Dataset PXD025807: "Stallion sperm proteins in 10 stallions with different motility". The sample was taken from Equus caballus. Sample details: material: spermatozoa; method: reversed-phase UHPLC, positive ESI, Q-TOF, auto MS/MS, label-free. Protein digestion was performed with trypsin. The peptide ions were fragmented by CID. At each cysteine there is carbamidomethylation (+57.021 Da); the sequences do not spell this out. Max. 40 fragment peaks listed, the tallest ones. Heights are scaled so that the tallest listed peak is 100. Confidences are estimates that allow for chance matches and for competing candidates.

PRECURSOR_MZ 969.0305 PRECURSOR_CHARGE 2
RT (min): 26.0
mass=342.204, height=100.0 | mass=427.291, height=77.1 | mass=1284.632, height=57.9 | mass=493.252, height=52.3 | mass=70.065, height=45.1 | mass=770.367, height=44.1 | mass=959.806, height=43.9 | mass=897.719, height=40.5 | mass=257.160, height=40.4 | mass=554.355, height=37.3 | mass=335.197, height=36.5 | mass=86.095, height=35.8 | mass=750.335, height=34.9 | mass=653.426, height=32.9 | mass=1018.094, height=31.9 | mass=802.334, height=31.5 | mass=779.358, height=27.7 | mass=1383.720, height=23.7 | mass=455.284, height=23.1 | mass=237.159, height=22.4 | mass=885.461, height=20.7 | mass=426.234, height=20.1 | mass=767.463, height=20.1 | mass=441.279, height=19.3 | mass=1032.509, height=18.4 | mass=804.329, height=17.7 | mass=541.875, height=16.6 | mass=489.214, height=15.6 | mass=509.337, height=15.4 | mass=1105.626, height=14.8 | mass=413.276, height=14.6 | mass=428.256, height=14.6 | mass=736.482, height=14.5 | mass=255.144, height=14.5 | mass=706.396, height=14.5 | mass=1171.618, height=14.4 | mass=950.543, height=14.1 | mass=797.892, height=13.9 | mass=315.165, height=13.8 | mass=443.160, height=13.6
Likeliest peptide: ILDLVVNSISINSAYTSK, probability 90%
Mods: none; Protein match: Calcium-transporting ATPase (ATP2B4, A0A9L0R4P2); Taxon: Equus caballus; Neutral mass: 1936.046 Da; Order not fixed by the main ion series: I1-D3, S8-I11, N12-Y15, T16-K18
Interpreted peaks: 86.095 L/I immonium | 315.165 int(NSI) | 335.197 y3 | 342.204 b3 | 427.291 a4 | 455.284 b4 | 554.355 b5 | 653.426 b6 | 767.463 b7 | 770.367 y7 | 950.543 b9-NH3 | 1284.632 y12 | 1383.720 y13